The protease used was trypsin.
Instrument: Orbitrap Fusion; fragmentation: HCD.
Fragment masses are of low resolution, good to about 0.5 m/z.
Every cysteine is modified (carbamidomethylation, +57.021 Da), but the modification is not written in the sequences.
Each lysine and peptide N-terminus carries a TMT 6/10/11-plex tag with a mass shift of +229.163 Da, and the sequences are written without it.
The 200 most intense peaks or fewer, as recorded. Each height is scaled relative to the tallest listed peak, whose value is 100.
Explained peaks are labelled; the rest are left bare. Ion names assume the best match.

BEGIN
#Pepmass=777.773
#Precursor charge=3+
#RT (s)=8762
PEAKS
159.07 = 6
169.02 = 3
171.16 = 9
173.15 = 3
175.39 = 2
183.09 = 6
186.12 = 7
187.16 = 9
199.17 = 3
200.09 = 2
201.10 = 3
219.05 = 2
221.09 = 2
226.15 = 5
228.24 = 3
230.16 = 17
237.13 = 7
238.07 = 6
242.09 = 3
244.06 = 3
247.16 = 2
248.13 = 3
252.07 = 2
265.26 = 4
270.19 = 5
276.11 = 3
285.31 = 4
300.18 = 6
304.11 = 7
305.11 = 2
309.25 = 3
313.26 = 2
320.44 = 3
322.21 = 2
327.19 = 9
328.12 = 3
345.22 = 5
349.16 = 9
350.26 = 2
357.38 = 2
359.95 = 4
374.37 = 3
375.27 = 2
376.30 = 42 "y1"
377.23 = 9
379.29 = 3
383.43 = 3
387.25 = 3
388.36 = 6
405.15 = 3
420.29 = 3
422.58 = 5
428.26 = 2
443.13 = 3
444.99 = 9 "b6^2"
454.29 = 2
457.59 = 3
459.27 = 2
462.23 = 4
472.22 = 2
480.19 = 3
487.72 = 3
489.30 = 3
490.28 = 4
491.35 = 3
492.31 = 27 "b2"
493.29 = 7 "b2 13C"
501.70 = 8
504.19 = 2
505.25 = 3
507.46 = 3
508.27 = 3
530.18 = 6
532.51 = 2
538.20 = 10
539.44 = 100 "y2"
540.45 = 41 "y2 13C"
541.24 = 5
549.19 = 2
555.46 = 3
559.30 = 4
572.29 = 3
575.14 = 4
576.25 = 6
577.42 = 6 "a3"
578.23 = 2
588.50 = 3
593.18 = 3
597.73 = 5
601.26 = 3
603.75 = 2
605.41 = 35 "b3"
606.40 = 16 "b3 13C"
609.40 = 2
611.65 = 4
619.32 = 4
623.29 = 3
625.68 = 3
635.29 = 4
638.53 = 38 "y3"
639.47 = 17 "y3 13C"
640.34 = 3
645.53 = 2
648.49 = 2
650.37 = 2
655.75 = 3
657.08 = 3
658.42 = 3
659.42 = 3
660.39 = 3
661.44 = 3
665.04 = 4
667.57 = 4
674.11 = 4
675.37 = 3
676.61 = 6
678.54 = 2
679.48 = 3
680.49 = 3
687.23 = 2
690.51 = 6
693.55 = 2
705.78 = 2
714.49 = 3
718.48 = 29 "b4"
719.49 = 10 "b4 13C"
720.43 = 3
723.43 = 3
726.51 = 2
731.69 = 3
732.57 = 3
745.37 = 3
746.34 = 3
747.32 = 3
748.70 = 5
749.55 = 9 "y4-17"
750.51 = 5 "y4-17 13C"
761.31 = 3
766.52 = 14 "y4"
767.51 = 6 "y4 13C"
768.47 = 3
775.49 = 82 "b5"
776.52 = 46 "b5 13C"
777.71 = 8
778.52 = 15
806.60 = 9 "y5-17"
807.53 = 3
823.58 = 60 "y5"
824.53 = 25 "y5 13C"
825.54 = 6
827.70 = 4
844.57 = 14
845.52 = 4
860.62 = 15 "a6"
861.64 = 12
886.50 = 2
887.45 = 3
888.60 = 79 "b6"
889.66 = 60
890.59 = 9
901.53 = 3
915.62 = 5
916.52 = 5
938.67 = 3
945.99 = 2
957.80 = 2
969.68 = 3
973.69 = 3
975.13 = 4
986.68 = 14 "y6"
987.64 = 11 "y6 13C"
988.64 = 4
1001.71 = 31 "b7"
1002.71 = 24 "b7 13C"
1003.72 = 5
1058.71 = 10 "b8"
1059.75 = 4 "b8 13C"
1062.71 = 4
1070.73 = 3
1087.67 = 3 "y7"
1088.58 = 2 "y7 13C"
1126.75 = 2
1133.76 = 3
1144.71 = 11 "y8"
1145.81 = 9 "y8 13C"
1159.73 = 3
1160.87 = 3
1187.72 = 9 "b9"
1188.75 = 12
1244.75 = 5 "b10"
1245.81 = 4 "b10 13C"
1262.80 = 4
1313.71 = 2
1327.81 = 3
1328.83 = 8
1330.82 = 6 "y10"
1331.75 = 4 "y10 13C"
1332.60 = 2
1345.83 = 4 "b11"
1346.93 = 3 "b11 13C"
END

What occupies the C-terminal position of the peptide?
Lysine, K.

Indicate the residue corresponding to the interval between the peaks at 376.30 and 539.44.
A difference of 163.14 is observed; it matches tyrosine (Y), residue mass 163.06.

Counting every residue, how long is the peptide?
17 amino acid residues.

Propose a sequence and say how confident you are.
FDIIGIIGEGTYGQVYK
Assignment confidence: 0.99